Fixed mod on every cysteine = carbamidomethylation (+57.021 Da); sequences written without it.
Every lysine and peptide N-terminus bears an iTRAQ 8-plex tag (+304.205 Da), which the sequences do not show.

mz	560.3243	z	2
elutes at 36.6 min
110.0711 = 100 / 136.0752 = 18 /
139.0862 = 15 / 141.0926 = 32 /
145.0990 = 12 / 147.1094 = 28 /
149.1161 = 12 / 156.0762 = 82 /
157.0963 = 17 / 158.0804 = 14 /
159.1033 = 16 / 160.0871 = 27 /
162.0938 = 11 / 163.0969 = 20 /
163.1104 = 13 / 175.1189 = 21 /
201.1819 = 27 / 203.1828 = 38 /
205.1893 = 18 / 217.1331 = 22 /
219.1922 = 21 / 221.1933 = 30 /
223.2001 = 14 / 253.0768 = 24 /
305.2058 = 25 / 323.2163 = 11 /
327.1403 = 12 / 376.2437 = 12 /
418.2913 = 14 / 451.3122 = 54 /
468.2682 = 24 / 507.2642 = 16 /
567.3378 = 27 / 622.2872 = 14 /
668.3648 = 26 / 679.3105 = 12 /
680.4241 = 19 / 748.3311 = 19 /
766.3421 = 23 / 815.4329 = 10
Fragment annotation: y1 +H = 156.0762; y3 +GN = 327.1403; b1 +Y = 468.2682; b2 +V = 567.3378; b3 +I = 680.4241; H immonium = 110.0711; Y immonium = 136.0752
Peptide candidates:
#1 YVILGNH	70%
#2 YVLLGNH	20%
Neutral mass: 1118.634 Da

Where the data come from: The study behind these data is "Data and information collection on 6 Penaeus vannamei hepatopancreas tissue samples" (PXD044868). organism=Penaeus vannamei. The sample: material: hepatopancreas; treatment: white spot syndrome virus infection; time: 12 h post infection. For digestion, trypsin was used. For these measurements the instrument was Q Exactive HF.